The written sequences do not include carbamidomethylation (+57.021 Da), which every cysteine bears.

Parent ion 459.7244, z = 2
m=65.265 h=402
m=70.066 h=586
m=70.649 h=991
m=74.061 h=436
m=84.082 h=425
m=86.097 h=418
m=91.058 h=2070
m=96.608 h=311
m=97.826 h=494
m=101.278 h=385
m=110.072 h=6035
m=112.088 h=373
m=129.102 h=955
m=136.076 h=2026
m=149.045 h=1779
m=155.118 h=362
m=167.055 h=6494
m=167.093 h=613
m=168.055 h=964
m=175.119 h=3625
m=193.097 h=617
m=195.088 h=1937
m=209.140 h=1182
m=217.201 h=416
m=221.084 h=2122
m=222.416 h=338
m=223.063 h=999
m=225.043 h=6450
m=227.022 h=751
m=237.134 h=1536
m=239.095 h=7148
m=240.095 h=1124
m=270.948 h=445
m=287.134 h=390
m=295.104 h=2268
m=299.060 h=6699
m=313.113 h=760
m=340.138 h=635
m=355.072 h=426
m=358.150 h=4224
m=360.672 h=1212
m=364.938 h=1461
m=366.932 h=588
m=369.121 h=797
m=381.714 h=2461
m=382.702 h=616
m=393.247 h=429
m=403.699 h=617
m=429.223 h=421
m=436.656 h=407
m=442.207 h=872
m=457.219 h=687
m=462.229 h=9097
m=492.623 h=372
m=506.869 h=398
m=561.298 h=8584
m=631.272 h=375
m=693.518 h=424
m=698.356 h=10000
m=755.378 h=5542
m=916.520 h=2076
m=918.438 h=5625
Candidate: YGHVSAER
Confidence: 99%
Theoretical neutral mass: 917.4355 Da
Error: -1.4 ppm
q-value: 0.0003
Source protein: Glucokinase (glk, Q9HZ46)
Residues: 191-198
Protein's organism: Pseudomonas aeruginosa
Order taken from the database: S5-E7
Peak annotations: 698.356 = y6 | 462.229 = y4 | 561.298 = y5 | 110.072 = immonium H | 918.438 = precursor | 755.378 = y7 | 358.150 = b3 | 175.119 = y1 | 136.076 = immonium Y | 195.088 = internal-GH | 237.134 = internal-HV | 209.140 = internal-HV-CO | 457.219 = b4 | 340.138 = b3-H2O | 193.097 = a2 | 167.093 = internal-GH-CO | 429.223 = a4 | 287.134 = y2-NH3 | 112.088 = immonium R-NH3

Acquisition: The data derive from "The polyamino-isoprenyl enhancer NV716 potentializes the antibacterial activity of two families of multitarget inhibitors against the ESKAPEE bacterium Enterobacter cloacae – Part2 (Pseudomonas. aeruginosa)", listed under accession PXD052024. The material is from Pseudomonas aeruginosa BWHPSA046. Lysate (1 mg/mL) incubated with CyC32yne 200 µM or DMSO overnight; click reaction with desthiobiotin-PEG3-azide; acetone precipitation; streptavidin enrichment; in-gel trypsin digestion; nanoLC-MS/MS on Q Exactive Plus (HCD). Conditions of this sample: strain: PAO1; material: total cell lysate; extract: streptavidin enrichment of desthiobiotin-clicked proteins. Digestion protease: trypsin. Acquired on Q Exactive Plus. Charge deconvolution was applied to those fragments whose charge was readable.